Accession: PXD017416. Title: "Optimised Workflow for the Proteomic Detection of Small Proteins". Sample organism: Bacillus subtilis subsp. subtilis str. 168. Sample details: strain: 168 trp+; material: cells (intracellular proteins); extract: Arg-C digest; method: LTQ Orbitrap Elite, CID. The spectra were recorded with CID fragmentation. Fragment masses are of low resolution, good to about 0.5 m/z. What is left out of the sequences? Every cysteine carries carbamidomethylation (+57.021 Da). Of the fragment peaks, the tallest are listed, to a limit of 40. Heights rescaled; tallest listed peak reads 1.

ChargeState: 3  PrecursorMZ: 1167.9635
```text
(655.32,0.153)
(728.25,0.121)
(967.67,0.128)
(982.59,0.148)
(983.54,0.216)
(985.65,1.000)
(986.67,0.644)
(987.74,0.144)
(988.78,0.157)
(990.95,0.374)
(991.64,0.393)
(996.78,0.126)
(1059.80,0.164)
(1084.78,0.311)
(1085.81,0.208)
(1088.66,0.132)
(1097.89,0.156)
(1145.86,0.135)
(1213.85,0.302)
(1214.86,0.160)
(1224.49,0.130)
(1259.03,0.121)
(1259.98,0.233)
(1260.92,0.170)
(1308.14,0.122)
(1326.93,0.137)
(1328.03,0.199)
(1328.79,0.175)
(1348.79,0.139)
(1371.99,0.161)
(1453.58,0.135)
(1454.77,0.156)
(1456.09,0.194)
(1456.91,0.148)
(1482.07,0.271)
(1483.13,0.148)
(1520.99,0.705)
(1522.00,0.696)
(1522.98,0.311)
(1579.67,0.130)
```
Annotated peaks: y9 (985.65), y10 (1084.78), y11 (1213.85), y12 (1326.93), y13 (1456.09), y18++ (990.95), y23++ (1259.98), y25++ (1371.99), y26++ (1453.58), y27++ (1482.07), b9 (983.54), b14 (1520.99), b23++ (1259.03), y9 M+1 (986.67), y10 M+1 (1085.81), y11 M+1 (1214.86), y13 M+1 (1456.91), b14 M+1 (1522.00)
Putative peptide: LVLNVGYSHPVEIVPEEGIEIEVPSQTKVVVK selected as M+1
Estimated confidence: 0.30
Not ruled out: LVLNVGYSHPVEIVPEEGIEIEVPSQ[Deamidated]TKVVVK [0.20]; LVLN[Deamidated]VGYSHPVEIVPEEGIEIEVPSQTKVVVK [0.05]
Precursor neutral mass: 3500.869 Da (M+1 peak)